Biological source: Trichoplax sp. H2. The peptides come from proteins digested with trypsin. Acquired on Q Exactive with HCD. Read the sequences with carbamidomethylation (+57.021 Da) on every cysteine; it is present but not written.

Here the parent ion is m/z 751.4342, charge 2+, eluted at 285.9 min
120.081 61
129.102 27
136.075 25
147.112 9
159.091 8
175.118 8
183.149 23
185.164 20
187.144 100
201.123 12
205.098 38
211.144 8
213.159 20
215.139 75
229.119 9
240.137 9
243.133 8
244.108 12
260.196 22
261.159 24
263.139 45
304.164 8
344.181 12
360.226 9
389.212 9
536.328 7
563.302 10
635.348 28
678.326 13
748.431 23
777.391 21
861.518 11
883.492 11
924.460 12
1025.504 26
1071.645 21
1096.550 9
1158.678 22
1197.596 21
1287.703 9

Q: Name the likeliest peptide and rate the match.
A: TLESPIIIFVNQK - 0.99

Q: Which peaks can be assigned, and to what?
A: y1 at 147.112, y3 at 389.212, y5 at 635.348, y6 at 748.431, y7 at 861.518, y9 at 1071.645, y9++ at 536.328, y10 at 1158.678, b2 at 215.139, b3 at 344.181, y1-H2O at 129.102, a2 at 187.144, PI-CO internal at 183.149, PI internal at 211.144, LE internal at 243.133, IF internal at 261.159, IFV internal at 360.226, Imm-F at 120.081
Probably mixed in: FGVTATFVDTSDLK (2+), giving b2 at 205.098, y2 at 260.196, b3 at 304.164, y5 at 563.302, y6 at 678.326, y7 at 777.391, y8 at 924.460, y9 at 1025.504, y10 at 1096.550, y11 at 1197.596